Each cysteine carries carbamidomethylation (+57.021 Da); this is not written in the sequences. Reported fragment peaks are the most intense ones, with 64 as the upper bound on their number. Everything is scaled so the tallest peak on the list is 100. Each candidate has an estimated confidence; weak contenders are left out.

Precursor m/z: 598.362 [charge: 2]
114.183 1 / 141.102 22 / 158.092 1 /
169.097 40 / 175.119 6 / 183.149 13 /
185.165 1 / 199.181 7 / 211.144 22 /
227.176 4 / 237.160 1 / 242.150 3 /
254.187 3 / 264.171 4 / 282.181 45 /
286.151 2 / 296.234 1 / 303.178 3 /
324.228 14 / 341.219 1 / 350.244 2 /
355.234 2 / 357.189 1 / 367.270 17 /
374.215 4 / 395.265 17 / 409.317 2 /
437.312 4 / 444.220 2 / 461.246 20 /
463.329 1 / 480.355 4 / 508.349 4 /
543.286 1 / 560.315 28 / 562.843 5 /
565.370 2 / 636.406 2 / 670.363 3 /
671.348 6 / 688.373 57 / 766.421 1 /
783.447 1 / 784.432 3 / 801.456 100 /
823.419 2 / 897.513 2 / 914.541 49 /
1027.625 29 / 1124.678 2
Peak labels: 175.119 is y1 +R; 303.178 is y3 +GA; 374.215 is y4 +A; 461.246 is y5 +S; 560.315 is y6 +V; 688.373 is y7 +Q; 801.456 is y8 +L; 914.541 is y9 +I; 1027.625 is y10 +L; 1124.678 is y11 +P; 562.843 is y11^2; 169.097 is b2 +AP; 282.181 is b3 +L; 395.265 is b4 +I; 508.349 is b5 +L; 636.406 is b6 +Q; 158.092 is y1-NH3; 286.151 is y3-NH3; 357.189 is y4-NH3; 444.220 is y5-NH3; 543.286 is y6-NH3; 670.363 is y7-H2O; 671.348 is y7-NH3; 783.447 is y8-H2O; 784.432 is y8-NH3; 897.513 is y9-NH3; 264.171 is b3-H2O; 141.102 is a2; 254.187 is a3; 367.270 is a4; 480.355 is a5; 183.149 is internal-PL-CO; 199.181 is internal-LI-CO; 211.144 is internal-PL; 227.176 is internal-LI; 242.150 is internal-LQ; 324.228 is internal-PLI; 341.219 is internal-LQV; 355.234 is internal-ILQ; 437.312 is internal-PLIL; 565.370 is internal-PLILQ
Leading candidate: APLILQVSAGAR (0.99)
Mods: none
Elemental formula: C53H94N16O15
Theoretical neutral mass: 1194.7085 Da
Share of listed intensity explained: 98%
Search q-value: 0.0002
Protein: Class II fructose-1,6-bisphosphate aldolase (fba, A0A857DMQ4)
Position in protein: 42-53
Organism: Dehalobacter restrictus
Order taken from the database: G10-A11

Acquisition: Source organism: Dehalobacter restrictus. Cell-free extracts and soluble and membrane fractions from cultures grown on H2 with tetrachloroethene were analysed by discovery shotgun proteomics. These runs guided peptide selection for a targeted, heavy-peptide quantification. Digest: trypsin. Setup: Orbitrap Exploris 480, HCD.